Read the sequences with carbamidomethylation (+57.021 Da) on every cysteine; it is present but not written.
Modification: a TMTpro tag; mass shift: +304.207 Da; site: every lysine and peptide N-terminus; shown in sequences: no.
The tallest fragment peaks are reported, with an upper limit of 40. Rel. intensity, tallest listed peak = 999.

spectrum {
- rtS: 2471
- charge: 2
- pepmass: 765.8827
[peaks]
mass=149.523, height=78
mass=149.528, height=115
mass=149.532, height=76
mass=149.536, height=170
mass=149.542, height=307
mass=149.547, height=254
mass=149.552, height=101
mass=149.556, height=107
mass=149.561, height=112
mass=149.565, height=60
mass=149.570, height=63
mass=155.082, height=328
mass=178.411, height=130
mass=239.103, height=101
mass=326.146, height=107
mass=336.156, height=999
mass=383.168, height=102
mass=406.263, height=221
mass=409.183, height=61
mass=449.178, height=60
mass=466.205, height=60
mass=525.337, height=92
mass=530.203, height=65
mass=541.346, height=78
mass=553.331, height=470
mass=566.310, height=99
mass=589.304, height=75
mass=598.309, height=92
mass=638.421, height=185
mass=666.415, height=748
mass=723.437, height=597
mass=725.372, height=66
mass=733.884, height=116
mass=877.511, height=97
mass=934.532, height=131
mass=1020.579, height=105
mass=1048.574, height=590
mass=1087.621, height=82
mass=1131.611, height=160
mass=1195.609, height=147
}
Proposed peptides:
  TFIGPGGNM[Oxidation]PGY, probability 99%
Molecular formula: C63[13C]7H104N14[15N]2O20S | Precursor error: -0.0 ppm | From protein: Glycine--tRNA ligase (GARS1, P41250) | Residues: 284-295 | Organism: Homo sapiens | Neutral mass: 1529.751 Da | Peptide ends: one end was not made by the enzyme | Stretches of unproven order: P5-G6, G11-Y12
Fragment assignments: 155.082: internal GP | 239.103: y(2) | 326.146: internal PGGN | 336.156: y(3) | 406.263: b(1) | 525.337: a(2) | 553.331: b(2) | 638.421: a(3) | 666.415: b(3) | 723.437: b(4) | 733.884: prec-CH4SO²⁺ | 877.511: b(6) | 934.532: b(7) | 1020.579: a(8) | 1048.574: b(8) | 1131.611: b(9)-CH4SO | 1195.609: b(9)

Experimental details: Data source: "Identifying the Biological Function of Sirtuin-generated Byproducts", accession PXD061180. The sample was taken from Homo sapiens. Sample details: strain: HCT116; material: cell lysate; extract: soluble fraction after 48-58 °C heat gradient; multiplexed treatments: water control, O-acetyl-ADP-ribose, ADP-ribose, nicotinamide, NAD, AMP (1 mM each). The sample was digested using trypsin. Fragmentation: HCD; instrument: Orbitrap Fusion Lumos.